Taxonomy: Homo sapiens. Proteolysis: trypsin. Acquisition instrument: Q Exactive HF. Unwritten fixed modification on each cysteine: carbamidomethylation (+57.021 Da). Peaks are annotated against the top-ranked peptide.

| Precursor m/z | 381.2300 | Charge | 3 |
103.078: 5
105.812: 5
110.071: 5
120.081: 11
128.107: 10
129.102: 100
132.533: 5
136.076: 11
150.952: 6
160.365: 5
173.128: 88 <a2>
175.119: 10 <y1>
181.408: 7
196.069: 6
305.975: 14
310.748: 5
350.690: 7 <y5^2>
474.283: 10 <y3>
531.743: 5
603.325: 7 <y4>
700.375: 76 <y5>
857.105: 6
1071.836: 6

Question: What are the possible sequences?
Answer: SIIKPEWIR
Confidence: secure

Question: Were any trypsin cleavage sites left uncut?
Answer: Zero missed sites.

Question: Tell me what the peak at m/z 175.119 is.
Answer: Peak at m/z 175.119, assigned y1: the last residue (R), charge 1+.

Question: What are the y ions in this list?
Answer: y1, y3, y4 and y5.

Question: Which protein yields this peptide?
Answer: Ubiquitin-protein ligase E3B (UBE3B, Q7Z3V4), residues 905 to 913.